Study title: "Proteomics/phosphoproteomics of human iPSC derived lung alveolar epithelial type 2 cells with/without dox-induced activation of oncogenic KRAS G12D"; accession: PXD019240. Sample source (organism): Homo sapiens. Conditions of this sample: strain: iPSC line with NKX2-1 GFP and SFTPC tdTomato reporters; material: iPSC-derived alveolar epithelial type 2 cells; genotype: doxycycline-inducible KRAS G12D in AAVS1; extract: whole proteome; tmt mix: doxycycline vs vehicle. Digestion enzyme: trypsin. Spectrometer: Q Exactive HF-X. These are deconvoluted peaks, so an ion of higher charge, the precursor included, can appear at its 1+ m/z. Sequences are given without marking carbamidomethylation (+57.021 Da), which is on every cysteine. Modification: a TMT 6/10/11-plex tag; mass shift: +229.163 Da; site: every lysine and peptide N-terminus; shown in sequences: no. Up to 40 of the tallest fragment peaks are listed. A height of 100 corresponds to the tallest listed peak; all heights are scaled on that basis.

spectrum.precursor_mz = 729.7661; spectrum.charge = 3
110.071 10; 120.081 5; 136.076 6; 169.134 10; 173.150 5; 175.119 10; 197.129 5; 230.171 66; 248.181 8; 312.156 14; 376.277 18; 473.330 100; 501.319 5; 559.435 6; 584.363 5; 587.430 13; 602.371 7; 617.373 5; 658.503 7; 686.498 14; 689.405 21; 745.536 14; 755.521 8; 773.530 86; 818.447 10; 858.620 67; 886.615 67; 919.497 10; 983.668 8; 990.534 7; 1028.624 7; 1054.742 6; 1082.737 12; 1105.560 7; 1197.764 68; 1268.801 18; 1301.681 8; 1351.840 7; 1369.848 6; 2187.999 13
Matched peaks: {"376.277": "y(1)+", "473.330": "y(2)+", "602.371": "y(3)+", "689.405": "y(4)+", "818.447": "y(5)+", "919.497": "y(6)+", "990.534": "y(7)+", "1105.560": "y(8)+", "1301.681": "y(10)+", "587.430": "b(1)+", "686.498": "b(2)+", "773.530": "b(3)+", "886.615": "b(4)+", "983.668": "b(5)+", "1082.737": "b(6)+", "1197.764": "b(7)+", "1268.801": "b(8)+", "1369.848": "b(9)+", "584.363": "y(3)-H2O+", "755.521": "b(3)-H2O+", "1351.840": "b(9)-H2O+", "559.435": "a(1)+", "658.503": "a(2)+", "745.536": "a(3)+", "858.620": "a(4)+", "1054.742": "a(6)+", "169.134": "internal PV-CO", "197.129": "internal PV", "312.156": "internal PVD", "230.171": "intact tag"}
Best match: KVSIPVDATESEPK
Confidence in the match: confident
Modified residues: only the fixed ones; Theoretical neutral mass: 2186.2767 Da; Error: -0.1 ppm; Share of listed intensity explained: 90%; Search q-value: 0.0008; Species: Homo sapiens; Neutral mass: 2186.276 Da; Order not shown by the fragments: none